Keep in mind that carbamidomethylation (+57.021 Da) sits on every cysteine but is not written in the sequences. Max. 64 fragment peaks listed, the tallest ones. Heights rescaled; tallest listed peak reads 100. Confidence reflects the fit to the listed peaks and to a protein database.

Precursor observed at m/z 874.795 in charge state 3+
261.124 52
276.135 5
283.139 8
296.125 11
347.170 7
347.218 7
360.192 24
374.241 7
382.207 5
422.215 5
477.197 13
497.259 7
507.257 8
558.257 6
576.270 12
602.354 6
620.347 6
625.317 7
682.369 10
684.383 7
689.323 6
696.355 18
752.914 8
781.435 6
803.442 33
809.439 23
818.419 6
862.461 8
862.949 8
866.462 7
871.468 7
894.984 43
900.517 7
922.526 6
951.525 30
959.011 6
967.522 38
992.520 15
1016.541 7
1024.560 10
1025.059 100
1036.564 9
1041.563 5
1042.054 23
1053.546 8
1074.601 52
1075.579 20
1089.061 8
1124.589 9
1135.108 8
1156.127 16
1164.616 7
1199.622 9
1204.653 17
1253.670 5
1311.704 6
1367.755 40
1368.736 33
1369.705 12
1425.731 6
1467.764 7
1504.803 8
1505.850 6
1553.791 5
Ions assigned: 497.259 -> y4; 625.317 -> y5 +Q; 696.355 -> y6 +A; 809.439 -> y7 +I; 922.526 -> y8 +I; 1036.564 -> y9 +N; 1164.616 -> y10 +Q; 1311.704 -> y11 +F; 1425.731 -> y12 +N; 1553.791 -> y13 +Q; 862.461 -> y15^2 +GL; 967.522 -> y17^2 +PL; 1024.560 -> y18^2 +N; 1089.061 -> y19^2 +E; 1124.589 -> y20^2 +A; 689.323 -> b7; 959.011 -> y17-17^2
First choice: VGAFAENPLGLQNFQNIIAQNHAR
How sure: 90%
Modifications: none
Chemical formula: C116H180N36O34
Theoretical neutral mass: 2621.3463 Da
Matched intensity: 19%
Cleavages seen: 15 of 23
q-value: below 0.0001
Precursor neutral mass: 2621.363 Da
Residues the ladder does not order: V1-F4, P8-L9, G10-L11, N21-R24

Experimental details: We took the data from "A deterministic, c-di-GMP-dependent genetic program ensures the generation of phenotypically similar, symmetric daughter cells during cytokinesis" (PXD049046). Sample origin: Myxococcus xanthus. Sample details: material: cells; treatment: biotin 100 µM and cephalexin 35 µg/ml; time: 4 h; medium: 1% CTT liquid medium; extract: streptavidin enrichment of biotinylated proteins, on-bead tryptic digest. The proteins underwent trypsin digestion. Acquisition details: instrument Orbitrap Exploris 480, fragmentation HCD.